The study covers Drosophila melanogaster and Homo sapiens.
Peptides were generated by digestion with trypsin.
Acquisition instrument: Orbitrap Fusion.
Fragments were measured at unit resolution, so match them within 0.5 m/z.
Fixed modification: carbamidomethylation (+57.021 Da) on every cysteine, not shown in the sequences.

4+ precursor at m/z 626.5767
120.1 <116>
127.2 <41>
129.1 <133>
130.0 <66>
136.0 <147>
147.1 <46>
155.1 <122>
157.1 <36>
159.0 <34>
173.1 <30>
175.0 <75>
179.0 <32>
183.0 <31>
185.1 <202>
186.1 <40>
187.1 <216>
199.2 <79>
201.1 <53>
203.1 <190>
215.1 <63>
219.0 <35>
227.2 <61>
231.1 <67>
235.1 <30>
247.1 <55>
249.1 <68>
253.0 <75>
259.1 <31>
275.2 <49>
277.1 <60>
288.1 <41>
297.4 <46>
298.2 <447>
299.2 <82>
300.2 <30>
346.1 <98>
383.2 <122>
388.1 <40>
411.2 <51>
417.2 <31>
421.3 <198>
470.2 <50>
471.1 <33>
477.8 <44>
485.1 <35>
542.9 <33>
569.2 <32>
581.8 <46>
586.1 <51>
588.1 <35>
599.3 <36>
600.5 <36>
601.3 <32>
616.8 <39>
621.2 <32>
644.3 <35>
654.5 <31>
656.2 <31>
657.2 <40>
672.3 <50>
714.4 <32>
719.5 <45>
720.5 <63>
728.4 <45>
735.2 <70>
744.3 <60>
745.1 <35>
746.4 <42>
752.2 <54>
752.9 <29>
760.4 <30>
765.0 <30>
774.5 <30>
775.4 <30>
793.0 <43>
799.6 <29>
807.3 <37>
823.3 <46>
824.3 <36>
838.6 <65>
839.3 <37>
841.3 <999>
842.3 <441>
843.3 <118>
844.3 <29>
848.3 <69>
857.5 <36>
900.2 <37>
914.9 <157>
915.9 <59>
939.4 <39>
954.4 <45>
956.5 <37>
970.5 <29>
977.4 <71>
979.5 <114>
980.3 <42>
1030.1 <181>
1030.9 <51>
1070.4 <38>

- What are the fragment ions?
  129.1  y1-H2O
147.1  y1
203.1  a2
231.1  b2
275.2  y2
346.1  b3
914.9  y15^2
979.5  y16^2
1030.1  y17^2

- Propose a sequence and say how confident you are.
  VMDVTEDEEEEIKLEINVLKK
Est. probability: 99%

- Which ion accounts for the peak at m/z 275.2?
  The signal at m/z 275.2 corresponds to y2, namely the last 2 residues (KK), charge 1+.